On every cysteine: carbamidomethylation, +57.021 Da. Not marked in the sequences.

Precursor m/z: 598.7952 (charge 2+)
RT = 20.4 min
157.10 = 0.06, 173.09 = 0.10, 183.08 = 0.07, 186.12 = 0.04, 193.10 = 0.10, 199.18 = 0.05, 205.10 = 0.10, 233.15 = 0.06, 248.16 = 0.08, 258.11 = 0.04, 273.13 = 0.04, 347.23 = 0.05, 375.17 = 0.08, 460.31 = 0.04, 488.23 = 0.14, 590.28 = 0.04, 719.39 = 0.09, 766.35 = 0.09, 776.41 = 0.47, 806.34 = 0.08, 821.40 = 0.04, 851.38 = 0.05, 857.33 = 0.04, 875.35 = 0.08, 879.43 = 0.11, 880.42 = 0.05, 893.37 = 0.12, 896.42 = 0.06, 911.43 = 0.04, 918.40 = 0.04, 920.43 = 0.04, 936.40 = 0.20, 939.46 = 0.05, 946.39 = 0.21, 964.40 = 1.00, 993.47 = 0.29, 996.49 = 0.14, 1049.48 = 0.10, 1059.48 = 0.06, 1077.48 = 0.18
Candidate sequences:
  EAGYGGSDLVTK, good, 90%
Calculated mass: 1195.5721 Da
Mass error: +3.1 ppm
Cleavages seen: 7 of 11
Organism: Saccharomyces cerevisiae
Precursor neutral mass: 1195.576 Da
Cleavage: one end was not made by the enzyme
Residues whose order the peaks leave open: E1-A2, G6-D8, T11-K12
Ions assigned:
a2: 173.09
b2-18: 183.08
y2: 248.16
b3: 258.11
y3: 347.23
y4: 460.31
parent-17^2: 590.28
y7: 719.39
y8: 776.41
y10: 996.49

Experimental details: This one is from Saccharomyces cerevisiae. Recorded for this sample: strain: BY4741; material: isolated vacuoles; genotype: vps35 deletion; time: stationary phase. Proteolysis: trypsin. Tandem mass spectra were obtained on Orbitrap Eclipse by means of HCD fragmentation.